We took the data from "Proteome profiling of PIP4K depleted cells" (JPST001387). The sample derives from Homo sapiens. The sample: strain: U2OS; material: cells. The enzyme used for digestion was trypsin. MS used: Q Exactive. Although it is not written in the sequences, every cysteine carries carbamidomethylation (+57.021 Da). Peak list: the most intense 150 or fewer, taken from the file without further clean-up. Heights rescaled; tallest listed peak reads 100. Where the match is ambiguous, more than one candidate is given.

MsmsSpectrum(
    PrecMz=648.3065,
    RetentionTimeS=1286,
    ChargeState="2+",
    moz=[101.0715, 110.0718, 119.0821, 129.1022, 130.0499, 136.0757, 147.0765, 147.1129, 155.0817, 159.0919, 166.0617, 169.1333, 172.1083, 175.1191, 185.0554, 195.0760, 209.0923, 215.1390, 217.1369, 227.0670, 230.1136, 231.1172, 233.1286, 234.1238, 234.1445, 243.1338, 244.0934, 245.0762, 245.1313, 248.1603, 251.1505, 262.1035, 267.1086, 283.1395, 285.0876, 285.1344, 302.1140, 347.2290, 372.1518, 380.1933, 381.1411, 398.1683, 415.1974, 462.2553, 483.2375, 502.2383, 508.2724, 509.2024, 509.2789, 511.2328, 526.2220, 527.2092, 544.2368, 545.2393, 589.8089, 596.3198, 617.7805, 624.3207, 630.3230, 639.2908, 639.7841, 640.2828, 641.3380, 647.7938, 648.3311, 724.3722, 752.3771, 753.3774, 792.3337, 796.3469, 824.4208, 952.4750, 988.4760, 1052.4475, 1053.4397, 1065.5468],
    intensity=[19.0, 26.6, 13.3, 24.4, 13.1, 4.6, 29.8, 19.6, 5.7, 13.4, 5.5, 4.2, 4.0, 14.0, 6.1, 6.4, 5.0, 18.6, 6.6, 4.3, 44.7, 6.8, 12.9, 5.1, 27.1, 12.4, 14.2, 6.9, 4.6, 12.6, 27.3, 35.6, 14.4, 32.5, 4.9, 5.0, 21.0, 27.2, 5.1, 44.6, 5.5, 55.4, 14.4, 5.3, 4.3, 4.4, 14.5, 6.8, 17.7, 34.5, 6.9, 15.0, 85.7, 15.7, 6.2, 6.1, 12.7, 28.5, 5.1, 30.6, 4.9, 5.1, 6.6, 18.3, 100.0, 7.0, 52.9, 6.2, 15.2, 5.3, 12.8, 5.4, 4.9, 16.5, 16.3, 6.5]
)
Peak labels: y5 (544.2368); int(PGQD) (398.1683); b6 (752.3771); b3 (380.1933); y2 (262.1035); b4 (511.2328); int(QPG) (283.1395); y1 (147.0765); b5 (624.3207); b2 (251.1505); immonium H (110.0718); immonium Q (101.0715); y5 13C (545.2393); y5-NH3 (527.2092); int(HE) (267.1086); y2-H2O (244.0934); y1-NH3 (130.0499); y2-NH3 (245.0762); y5-H2O (526.2220); int(ML-CO) (217.1369); b6 13C (753.3774); a5 (596.3198); int(PG) (155.0817); y3-H2O (372.1518); int(ML) (245.1313); a4 (483.2375)
Rank 1: IHEMLQPGQDQ (confidence 99%)
Mods: none; Error: +0.7 ppm; Intensity explained: 47%; Source protein: Apolipoprotein L2 (APOL2, Q9BQE5); Protein positions: 327-337; Residues whose order the peaks leave open: I1-H2, P7-Q9